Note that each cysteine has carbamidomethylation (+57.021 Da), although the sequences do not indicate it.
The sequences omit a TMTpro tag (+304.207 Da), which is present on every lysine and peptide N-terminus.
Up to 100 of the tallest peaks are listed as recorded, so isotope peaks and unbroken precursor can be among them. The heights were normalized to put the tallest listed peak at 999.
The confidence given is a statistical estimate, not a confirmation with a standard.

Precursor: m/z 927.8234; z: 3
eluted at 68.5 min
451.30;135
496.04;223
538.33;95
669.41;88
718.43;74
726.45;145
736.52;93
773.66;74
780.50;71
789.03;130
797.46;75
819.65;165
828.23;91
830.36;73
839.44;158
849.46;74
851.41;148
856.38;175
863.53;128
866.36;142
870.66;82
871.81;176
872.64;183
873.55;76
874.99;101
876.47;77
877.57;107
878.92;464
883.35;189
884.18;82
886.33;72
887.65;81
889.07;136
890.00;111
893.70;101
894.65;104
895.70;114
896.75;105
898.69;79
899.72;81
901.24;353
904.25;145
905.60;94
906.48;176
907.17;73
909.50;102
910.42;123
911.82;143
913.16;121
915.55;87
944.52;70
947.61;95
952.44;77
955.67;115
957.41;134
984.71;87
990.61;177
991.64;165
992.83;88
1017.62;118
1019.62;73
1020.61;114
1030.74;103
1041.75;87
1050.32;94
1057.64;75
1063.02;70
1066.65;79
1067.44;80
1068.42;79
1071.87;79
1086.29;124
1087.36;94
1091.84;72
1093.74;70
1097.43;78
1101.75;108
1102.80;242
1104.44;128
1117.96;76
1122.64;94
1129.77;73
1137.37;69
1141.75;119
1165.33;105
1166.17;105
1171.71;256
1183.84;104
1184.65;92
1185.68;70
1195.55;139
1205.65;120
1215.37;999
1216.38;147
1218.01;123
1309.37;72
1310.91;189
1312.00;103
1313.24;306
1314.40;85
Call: SPVGVQPILN[+0.9840]EHTFCAGMSK
Confidence: 70%
Lower-ranked matches: SPVGVQ[+0.9840]PILNEHTFCAGMSK, probability 20%
The doubt is over which residue is modified.
Protein match: Haptoglobin (HP, P00738) | Protein positions: 326-345
Fragment assignments for the first candidate:
| m/z | ion |
|---|---|
| 451.30 | y1+ |
| 538.33 | y2+ |
| 669.41 | y3+ |
| 726.45 | y4+ |
| 736.52 | y10++ |
| 789.03 | b12++ |
| 797.46 | y5+ |
| 839.44 | b13++ |
| 872.64 | b6+ |
| 873.55 | b6+ M+1 |
| 907.17 | y13++ |
| 913.16 | b14++ |
| 955.67 | y14++ |
| 957.41 | y6+ |
| 1104.44 | y7+ |
| 1122.64 | b18++ |
| 1205.65 | y8+ |
| 1310.91 | b10+ |
| 1312.00 | b10+ M+1 |

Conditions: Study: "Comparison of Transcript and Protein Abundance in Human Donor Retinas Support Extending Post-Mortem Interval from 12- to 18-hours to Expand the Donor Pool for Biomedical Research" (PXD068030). organism=Homo sapiens. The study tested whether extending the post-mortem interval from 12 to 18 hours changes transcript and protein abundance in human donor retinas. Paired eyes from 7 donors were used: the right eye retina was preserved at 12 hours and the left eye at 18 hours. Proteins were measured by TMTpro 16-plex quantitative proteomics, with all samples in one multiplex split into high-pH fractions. Sample conditions: material: retina (macular punch inferior to fovea); mixed in multiplex: post-mortem interval 12 h and 18 h, 7 donors; fraction: high pH fraction 29% acetonitrile. Protein digestion was performed with trypsin. The mass spectrometer used was Orbitrap Eclipse, with CID as the fragmentation method. The fragment scans are low resolution (about ±0.5 m/z).